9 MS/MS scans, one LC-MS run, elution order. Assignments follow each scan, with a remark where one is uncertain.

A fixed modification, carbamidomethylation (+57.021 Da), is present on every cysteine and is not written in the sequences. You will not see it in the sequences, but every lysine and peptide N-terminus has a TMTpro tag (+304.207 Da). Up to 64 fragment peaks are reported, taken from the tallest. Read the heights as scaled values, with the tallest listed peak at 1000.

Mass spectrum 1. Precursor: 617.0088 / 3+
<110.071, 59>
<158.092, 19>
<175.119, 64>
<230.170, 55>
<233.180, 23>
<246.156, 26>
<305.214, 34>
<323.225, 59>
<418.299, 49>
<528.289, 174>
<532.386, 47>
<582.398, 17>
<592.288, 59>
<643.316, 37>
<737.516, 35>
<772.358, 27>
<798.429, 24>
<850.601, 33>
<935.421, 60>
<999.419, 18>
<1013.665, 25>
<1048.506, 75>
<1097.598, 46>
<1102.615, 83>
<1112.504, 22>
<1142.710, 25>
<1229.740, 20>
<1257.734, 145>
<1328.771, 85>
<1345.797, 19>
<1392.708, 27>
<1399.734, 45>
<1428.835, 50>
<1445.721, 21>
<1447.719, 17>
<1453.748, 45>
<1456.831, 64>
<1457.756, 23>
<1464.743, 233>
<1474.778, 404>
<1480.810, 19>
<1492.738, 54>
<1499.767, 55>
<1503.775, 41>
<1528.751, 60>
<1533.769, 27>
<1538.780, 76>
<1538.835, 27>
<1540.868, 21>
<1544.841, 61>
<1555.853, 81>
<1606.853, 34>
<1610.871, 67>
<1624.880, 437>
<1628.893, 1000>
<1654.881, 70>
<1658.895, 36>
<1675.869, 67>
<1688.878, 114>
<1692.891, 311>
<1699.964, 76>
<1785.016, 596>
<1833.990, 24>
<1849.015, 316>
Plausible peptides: {"KLYEDAQM[Oxidation]AR": "good"}
PTMs: oxidation on M8
Monoisotopic mass: 1848.0061 Da
Peak assignments: 158.092 is y1-NH3 | 175.119 is y1 | 246.156 is y2 | 305.214 is intact tag | 528.289 is y5-CH4SO | 592.288 is y5 | 643.316 is y6-CH4SO | 737.516 is b1 | 772.358 is y7-CH4SO | 850.601 is b2 | 935.421 is y8-CH4SO | 999.419 is y8 | 1013.665 is b3 | 1048.506 is y9-CH4SO | 1112.504 is y9 | 1142.710 is b4 | 1229.740 is a5 | 1257.734 is b5 | 1328.771 is b6 | 1428.835 is a7 | 1456.831 is b7 | 1849.015 is p

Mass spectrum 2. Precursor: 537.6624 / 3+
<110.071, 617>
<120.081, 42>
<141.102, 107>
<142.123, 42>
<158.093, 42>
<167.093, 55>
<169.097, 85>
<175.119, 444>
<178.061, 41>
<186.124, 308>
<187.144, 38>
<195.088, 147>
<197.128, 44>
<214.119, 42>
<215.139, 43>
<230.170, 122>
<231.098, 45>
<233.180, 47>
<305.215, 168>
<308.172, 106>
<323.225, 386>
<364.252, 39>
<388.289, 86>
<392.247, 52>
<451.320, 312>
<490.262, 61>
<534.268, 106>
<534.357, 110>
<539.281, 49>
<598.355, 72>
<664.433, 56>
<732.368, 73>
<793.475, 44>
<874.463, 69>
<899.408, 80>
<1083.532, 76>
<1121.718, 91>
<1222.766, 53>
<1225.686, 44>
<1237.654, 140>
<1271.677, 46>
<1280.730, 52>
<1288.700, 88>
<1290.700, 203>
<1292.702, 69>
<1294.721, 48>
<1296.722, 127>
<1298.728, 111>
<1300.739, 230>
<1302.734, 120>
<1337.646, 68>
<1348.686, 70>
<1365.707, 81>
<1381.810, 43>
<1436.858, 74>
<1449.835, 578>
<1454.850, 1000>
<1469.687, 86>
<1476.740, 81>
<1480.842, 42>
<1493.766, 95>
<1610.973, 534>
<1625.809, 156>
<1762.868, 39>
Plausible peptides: {"KAALETVDR": "good"}
PTMs: only the fixed ones
Monoisotopic mass: 1609.9649 Da
Peak assignments: 158.093 is y1-NH3 | 175.119 is y1 | 305.215 is intact tag | 490.262 is y4 | 874.463 is y8 | 1121.718 is b5 | 1222.766 is b6 | 1436.858 is b8 | 1610.973 is p

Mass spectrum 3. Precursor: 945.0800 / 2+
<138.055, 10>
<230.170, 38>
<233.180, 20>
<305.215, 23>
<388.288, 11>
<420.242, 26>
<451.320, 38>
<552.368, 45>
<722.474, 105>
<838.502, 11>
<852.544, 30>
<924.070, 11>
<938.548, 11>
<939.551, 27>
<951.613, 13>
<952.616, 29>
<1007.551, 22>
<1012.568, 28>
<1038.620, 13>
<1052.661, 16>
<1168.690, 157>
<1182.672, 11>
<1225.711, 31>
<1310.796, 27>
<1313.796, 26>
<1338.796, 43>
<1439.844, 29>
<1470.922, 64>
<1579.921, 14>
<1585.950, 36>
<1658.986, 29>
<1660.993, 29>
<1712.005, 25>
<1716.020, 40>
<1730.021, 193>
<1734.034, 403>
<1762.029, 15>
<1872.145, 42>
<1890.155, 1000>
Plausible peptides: {"DKVTDGITK": "good"}
PTMs: only the fixed ones
Monoisotopic mass: 1888.1451 Da
Peak assignments: 305.215 is intact tag | 420.242 is b1 | 451.320 is y1 | 552.368 is y2 | 722.474 is y4 | 852.544 is b2 | 938.548 is y6 | 951.613 is b3 | 1052.661 is b4

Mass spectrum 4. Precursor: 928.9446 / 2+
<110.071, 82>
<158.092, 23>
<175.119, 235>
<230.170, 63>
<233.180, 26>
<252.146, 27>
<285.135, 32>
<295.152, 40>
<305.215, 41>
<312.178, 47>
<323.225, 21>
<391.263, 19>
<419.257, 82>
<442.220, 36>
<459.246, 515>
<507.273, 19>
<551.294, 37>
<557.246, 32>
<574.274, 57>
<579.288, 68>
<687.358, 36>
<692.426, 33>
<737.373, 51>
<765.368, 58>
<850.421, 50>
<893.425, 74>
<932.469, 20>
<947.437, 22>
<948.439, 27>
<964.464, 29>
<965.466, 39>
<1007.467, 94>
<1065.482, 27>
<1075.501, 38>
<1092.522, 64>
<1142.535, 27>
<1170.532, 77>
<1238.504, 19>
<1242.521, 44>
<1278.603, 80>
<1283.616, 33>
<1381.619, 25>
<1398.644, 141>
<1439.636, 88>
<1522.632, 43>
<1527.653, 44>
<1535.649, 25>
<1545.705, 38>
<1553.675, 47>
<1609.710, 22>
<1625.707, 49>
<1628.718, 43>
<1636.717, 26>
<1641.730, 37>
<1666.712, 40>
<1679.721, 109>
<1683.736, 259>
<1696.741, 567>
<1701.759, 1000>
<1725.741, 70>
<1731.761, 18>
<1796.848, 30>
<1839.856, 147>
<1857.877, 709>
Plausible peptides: {"NCWQNYLDFHR": "firm"}
PTMs: only the fixed ones
Monoisotopic mass: 1855.8749 Da
Peak assignments: 110.071 is imm(H) | 158.092 is y1-NH3 | 175.119 is y1 | 295.152 is y2-NH3 | 305.215 is intact tag | 312.178 is y2 | 391.263 is a1 | 419.257 is b1 | 442.220 is y3-NH3 | 459.246 is y3 | 551.294 is a2 | 557.246 is y4-NH3 | 574.274 is y4 | 579.288 is b2 | 687.358 is y5 | 737.373 is a3 | 765.368 is b3 | 850.421 is y6 | 893.425 is b4 | 947.437 is y7-NH3 | 948.439 is y7-NH3 13C | 964.464 is y7 | 1007.467 is b5 | 1075.501 is y8-NH3 | 1092.522 is y8 | 1142.535 is a6 | 1170.532 is b6 | 1278.603 is y9 | 1283.616 is b7 | 1381.619 is b8-NH3 | 1398.644 is b8 | 1545.705 is b9

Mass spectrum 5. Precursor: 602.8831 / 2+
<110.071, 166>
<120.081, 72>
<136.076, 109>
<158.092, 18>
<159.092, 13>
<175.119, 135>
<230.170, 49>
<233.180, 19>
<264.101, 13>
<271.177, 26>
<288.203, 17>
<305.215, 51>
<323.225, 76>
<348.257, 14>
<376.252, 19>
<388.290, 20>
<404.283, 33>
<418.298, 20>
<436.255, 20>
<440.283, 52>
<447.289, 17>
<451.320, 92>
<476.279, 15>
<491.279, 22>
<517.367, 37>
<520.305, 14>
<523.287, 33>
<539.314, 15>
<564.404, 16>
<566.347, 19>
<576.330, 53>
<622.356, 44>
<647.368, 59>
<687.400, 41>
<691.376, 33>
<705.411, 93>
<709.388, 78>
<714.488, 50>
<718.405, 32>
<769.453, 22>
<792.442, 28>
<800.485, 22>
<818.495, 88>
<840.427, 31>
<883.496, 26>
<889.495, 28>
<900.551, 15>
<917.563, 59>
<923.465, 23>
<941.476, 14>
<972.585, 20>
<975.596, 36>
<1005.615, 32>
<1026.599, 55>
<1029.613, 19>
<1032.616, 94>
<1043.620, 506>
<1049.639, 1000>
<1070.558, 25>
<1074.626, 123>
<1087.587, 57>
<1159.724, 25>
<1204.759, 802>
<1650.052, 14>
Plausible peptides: {"GELTIVLR": "good"}
PTMs: only the fixed ones
Monoisotopic mass: 1203.7512 Da
Peak assignments: 158.092 is y1-NH3 | 175.119 is y1 | 271.177 is y2-NH3 | 288.203 is y2 | 305.215 is intact tag | 491.279 is b2 | 687.400 is b4-H2O | 705.411 is b4 | 714.488 is y6 | 800.485 is b5-H2O | 818.495 is b5 | 917.563 is b6 | 1204.759 is p

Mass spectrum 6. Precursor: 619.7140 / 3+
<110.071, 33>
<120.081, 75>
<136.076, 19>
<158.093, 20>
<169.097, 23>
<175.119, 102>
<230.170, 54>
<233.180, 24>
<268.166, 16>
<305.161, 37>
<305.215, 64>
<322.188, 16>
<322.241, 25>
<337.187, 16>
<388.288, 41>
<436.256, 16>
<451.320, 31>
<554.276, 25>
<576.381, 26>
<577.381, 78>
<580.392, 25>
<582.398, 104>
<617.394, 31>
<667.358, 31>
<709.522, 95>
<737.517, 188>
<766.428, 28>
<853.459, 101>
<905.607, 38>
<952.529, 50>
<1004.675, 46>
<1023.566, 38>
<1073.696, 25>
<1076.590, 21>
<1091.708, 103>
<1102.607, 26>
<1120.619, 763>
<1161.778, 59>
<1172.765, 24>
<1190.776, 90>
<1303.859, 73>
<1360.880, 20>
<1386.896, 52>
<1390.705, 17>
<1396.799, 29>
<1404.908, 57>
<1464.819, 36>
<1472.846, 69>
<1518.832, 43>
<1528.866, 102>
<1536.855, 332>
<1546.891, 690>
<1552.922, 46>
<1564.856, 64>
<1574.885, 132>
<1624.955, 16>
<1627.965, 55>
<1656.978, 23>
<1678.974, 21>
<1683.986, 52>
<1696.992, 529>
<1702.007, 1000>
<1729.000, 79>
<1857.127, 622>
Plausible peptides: {"KPAVSVLTMFR": "firm"}
PTMs: only the fixed ones
Monoisotopic mass: 1856.1203 Da
Peak assignments: 120.081 is imm(F) | 158.093 is y1-NH3 | 175.119 is y1 | 268.166 is internal-PAV | 305.161 is y2-NH3 | 305.215 is intact tag | 322.188 is y2 | 554.276 is y4 | 667.358 is y5 | 709.522 is a1 | 737.517 is b1 | 766.428 is y6 | 853.459 is y7 | 905.607 is b3 | 952.529 is y8 | 1004.675 is b4 | 1023.566 is y9 | 1073.696 is b5-H2O | 1091.708 is b5 | 1102.607 is y10-H2O | 1120.619 is y10 | 1172.765 is b6-H2O | 1190.776 is b6 | 1303.859 is b7 | 1386.896 is b8-H2O | 1404.908 is b8 | 1857.127 is p

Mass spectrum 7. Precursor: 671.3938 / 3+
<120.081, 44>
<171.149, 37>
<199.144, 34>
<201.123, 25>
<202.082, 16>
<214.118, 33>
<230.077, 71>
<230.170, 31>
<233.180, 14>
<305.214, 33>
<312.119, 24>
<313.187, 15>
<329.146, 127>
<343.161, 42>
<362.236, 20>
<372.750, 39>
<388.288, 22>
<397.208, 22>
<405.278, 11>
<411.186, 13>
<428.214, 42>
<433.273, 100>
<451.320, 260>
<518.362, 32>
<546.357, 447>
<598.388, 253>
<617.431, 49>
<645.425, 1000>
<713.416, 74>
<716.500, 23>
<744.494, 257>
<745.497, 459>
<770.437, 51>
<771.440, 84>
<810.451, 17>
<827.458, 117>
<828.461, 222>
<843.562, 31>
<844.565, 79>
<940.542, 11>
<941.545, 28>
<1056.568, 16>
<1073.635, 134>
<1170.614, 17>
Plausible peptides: {"GALVVVNDLGGDFK": "firm"}
PTMs: only the fixed ones
Monoisotopic mass: 2011.1599 Da
Peak assignments: 120.081 is imm(F) | 171.149 is internal-VV-CO | 199.144 is internal-VV | 202.082 is internal-ND-CO | 214.118 is internal-VN | 230.077 is internal-ND | 305.214 is intact tag | 313.187 is internal-VVN | 329.146 is internal-VND | 343.161 is internal-NDL | 362.236 is b1 | 405.278 is a2 | 428.214 is internal-VVND | 433.273 is b2 | 451.320 is y1 | 518.362 is a3 | 546.357 is b3 | 598.388 is y2 | 617.431 is a4 | 645.425 is b4 | 713.416 is y3 | 716.500 is a5 | 744.494 is b5 | 770.437 is y4 | 827.458 is y5 | 843.562 is b6 | 940.542 is y6

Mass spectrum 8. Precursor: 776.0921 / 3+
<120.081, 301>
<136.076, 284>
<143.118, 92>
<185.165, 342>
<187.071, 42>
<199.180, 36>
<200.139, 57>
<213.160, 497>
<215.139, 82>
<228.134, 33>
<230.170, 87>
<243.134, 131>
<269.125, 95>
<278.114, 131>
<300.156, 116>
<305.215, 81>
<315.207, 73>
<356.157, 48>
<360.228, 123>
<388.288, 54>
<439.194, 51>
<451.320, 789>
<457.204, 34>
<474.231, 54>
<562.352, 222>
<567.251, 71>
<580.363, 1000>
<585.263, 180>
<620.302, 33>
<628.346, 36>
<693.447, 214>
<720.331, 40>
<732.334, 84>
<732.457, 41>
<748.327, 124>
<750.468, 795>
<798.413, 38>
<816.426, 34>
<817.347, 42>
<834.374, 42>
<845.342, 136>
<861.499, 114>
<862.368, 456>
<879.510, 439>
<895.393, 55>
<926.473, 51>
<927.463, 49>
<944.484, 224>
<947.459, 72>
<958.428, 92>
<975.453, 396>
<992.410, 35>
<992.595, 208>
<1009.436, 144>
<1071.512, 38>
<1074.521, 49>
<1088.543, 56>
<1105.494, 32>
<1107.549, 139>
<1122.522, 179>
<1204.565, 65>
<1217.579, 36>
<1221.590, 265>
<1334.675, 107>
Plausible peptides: {"AEPM[Oxidation]QWASLELPTTK": "tentative", "AEPM[Oxidation]QWASLLEPTTK": "speculative"}
Two adjacent residues could be the other way round.
Peak assignments under the best match: 300.156 is internal-PTT | 305.215 is intact tag | 451.320 is y1 | 732.457 is y4-H2O | 750.468 is y4 | 992.595 is y6 | 1204.565 is b8-NH3 | 1221.590 is b8 | 1334.675 is b9

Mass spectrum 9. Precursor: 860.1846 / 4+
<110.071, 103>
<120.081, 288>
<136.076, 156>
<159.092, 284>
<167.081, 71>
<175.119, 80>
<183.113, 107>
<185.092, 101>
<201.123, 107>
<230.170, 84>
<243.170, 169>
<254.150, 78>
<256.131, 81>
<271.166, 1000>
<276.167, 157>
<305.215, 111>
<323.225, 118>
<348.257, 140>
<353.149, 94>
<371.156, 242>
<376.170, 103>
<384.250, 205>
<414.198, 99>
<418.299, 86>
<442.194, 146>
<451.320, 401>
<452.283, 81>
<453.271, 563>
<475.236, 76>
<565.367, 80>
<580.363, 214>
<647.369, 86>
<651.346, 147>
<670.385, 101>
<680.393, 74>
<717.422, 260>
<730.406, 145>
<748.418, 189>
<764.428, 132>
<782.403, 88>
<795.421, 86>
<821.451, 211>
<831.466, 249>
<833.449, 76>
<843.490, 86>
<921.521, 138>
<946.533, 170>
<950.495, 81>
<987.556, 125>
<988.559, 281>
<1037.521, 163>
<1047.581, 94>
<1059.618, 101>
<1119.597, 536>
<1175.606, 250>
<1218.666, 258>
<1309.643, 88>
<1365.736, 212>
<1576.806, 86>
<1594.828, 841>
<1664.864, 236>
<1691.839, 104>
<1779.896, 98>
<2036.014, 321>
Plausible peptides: {"HLDYLIQCTNEMNVNIPQLADSLFER": "good"}
PTMs: only the fixed ones
Monoisotopic mass: 3436.7080 Da
Peak assignments: 110.071 is imm(H) | 120.081 is imm(F) | 136.076 is imm(Y) | 175.119 is y1 | 305.215 is intact tag | 651.346 is y5 | 670.385 is b3 | 833.449 is b4 | 946.533 is b5 | 950.495 is y8 | 1059.618 is b6 | 1175.606 is y10 | 1691.839 is b11

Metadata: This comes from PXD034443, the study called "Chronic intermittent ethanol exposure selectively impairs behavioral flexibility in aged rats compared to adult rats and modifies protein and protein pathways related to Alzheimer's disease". Species sampled: Rattus norvegicus. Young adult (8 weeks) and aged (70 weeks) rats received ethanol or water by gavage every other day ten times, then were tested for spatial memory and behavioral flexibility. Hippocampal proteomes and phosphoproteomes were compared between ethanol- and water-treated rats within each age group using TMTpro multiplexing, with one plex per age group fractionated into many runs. Enzymatic digestion was performed using trypsin. What were the spectra measured on? Q Exactive HF.